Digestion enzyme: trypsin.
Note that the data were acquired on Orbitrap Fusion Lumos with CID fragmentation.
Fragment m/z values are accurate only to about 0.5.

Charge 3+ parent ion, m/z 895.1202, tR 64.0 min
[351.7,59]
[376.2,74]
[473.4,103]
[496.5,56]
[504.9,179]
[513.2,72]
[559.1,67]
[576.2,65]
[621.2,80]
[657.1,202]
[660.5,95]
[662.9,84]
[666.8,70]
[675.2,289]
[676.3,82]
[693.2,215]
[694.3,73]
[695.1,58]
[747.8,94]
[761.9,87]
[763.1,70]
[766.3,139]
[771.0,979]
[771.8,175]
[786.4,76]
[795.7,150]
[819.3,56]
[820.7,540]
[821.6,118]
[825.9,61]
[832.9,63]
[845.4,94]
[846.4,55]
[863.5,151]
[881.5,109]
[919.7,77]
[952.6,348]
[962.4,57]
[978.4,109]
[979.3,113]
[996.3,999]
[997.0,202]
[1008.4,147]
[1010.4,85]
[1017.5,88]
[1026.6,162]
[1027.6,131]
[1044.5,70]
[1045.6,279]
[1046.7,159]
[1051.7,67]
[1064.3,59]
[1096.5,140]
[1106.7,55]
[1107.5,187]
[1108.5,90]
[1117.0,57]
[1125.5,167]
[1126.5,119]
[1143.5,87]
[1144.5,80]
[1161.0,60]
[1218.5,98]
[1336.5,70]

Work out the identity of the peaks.
376.2,y1 +K[+229.1629]
513.2,y2 +H
660.5,y3 +F
771.0,y11++
820.7,y12++ +V
952.6,y14++ +TY
996.3,y15++ +S
1045.6,y16++ +V
1096.5,y17++ +T
1218.5,y19++ +DE
693.2,b6
881.5,b8 +ST
1044.5,b9 +Y
1143.5,b10 +V
576.2,b5-H2O
1026.6,b9-H2O
1125.5,b10-H2O
694.3,b6 isotope
1027.6,b9-H2O isotope
1126.5,b10-H2O isotope

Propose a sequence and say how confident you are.
1. TFDETVSTYVPLAQQVEDFHK[+229.1629], 99%

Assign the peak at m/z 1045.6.
The ion y16++ gives the peak at m/z 1045.6; it corresponds to the last 16 residues (VSTYVPLAQQVEDFHK), charge 2+.

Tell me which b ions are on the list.
b6, b8, b9 and b10.

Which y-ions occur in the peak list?
y1, y2, y3, y11, y12, y14, y15, y16, y17 and y19.

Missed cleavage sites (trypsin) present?
No site was missed.